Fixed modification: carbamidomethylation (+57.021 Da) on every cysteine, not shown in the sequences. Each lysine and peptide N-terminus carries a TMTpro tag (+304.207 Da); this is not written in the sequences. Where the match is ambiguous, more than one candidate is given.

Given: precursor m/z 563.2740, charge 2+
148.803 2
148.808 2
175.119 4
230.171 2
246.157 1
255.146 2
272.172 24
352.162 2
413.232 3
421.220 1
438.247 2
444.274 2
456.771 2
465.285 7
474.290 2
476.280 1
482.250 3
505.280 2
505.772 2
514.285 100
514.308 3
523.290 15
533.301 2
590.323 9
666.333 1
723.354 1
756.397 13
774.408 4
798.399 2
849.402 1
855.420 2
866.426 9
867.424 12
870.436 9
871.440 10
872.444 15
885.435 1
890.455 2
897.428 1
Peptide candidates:
1. GGGGGPS(ph)PR (confidence 0.99)
Calculated monoisotopic mass: 1124.5300 Da; Precursor mass error: +3.0 ppm; Intensity explained: 57%; Bond coverage: 5 of 8; From protein: Rho GTPase activating protein 23 (Arhgap23, B1AQY2); Position in protein: 86-94; Organism: Mus musculus; Precursor neutral mass: 1124.533 Da; Order taken from the database: G1-G3, P6-S7
Explained peaks: 514.29 precursor-H3PO4++ | 272.17 y2+ | 756.40 b7-H3PO4+ | 590.32 b5+ | 175.12 y1+ | 533.30 b4+ | 255.15 y2-NH3+ | 438.25 y4-H3PO4+ | 666.33 y8-H3PO4+ | 476.28 b3+

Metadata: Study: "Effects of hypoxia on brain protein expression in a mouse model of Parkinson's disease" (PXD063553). The sample analysed here came from Mus musculus. Sample details: strain: C57BL/6J; material: substantia nigra; extract: phosphopeptide enrichment (Fe-NTA); method: TMTpro multiplex, Orbitrap LC-MS/MS; mixed conditions: alpha-synuclein monomer or preformed fibril injection, normoxia (21% oxygen) or hypoxia (11% oxygen). The enzyme used for digestion was trypsin. How were the ions fragmented? By HCD.